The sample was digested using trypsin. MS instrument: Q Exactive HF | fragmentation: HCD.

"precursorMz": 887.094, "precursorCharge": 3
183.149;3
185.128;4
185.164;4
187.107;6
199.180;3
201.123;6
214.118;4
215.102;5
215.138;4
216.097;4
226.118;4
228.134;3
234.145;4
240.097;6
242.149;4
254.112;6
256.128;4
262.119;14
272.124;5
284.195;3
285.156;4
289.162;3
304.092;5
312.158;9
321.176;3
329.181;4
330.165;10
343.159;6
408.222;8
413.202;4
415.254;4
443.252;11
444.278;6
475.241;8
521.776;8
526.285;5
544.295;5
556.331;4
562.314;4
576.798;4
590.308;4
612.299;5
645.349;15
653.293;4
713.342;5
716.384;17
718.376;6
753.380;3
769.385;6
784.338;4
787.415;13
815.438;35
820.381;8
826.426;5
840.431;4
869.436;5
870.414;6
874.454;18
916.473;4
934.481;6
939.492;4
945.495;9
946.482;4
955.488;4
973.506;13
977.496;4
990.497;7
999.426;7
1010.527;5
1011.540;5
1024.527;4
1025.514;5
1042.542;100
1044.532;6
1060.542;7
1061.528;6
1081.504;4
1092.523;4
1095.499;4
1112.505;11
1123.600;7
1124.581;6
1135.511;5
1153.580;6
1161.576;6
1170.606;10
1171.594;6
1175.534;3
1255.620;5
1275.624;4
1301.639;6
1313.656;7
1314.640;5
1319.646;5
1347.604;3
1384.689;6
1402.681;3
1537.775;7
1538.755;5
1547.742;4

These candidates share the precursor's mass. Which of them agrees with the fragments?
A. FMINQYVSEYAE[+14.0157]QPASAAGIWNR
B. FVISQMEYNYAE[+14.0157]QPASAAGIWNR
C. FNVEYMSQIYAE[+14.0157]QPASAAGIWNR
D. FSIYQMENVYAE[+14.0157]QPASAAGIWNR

C - FNVEYMSQIYAE[+14.0157]QPASAAGIWNR.

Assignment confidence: very likely
Peak labels:
ion	m/z
y2	289.162
y3	475.241
y5	645.349
y6	716.384
y7	787.415
y8	874.454
y9	945.495
y10	1042.542
y10 2+	521.776
y11	1170.606
y12	1313.656
y13	1384.689
y14	1547.742
b2	262.119
b5	653.293
b6	784.338
b8	999.426
b9	1112.505
y10-H2O	1024.527
y10-NH3	1025.514
y11-NH3	1153.580
y11-H2O 2+	576.798
internal AGI	242.149
internal PAS	256.128
internal SQI	329.181
internal NVE	343.159